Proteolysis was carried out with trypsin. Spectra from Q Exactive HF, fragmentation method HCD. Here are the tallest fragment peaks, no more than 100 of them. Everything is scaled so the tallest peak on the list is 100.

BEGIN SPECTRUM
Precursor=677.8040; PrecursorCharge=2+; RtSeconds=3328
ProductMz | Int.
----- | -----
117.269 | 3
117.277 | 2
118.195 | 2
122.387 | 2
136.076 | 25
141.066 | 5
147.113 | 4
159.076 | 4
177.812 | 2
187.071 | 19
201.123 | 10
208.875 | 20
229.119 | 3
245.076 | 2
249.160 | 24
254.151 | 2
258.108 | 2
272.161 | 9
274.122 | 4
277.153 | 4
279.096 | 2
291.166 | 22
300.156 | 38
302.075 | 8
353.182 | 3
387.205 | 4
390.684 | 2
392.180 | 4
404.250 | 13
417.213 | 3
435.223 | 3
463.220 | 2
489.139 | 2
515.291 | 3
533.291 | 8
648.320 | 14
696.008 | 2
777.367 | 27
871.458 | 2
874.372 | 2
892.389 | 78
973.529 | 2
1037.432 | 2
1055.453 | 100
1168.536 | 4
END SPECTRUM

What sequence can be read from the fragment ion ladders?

Precursor neutral mass is 1353.593 Da (m/z 677.8040, charge state 2+).

y-ion ladder, read starting at the C-terminus, from H2O plus a proton (19.018):
y1 147.113: +128.095 = K
y3 291.166: +144.053 = a gap consistent with G + S
y4 404.250: +113.084 = L/I
y5 533.291: +129.041 = E
y6 648.320: +115.029 = D
y7 777.367: +129.047 = E
y8 892.389: +115.022 = D
y9 1055.453: +163.064 = Y
y10 1168.536: +113.083 = L/I
Interval from the last y ion to the full peptide (MH+): 186.06 = a gap consistent with W, or A + D, or E + G

Take a proton (1.007) as the start and read the b series from the N-terminus:
b ion 187.071: +186.064 = a gap consistent with W, or A + D, or E + G
b ion 300.156: +113.085 = L/I
b ion 463.220: +163.064 = Y

These singly charged ions give only part of the sequence: {186.064}LYDEDEL{144.053}K. I and L are not distinguished.

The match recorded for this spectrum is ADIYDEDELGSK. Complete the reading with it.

AD weighs 186.064, for the gap of 186.064.
GS weighs 144.053, for the gap of 144.053.
The peptide's calculated mass is 1353.594 Da.

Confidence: high
Identified fragments:
- 136.076: imm Y
- 147.113: y1
- 159.076: a2
- 187.071: b2
- 201.123: int. DI-28
- 229.119: int. DI
- 245.076: int. DE
- 249.160: int. IY-28
- 272.161: a3
- 277.153: int. IY
- 279.096: int. YD
- 291.166: y3
- 300.156: b3
- 392.180: int. DIY
- 404.250: y4
- 435.223: a4
- 463.220: b4
- 533.291: y5
- 648.320: y6
- 777.367: y7
- 874.372: y8-18
- 892.389: y8
- 1037.432: y9-18
- 1055.453: y9
- 1168.536: y10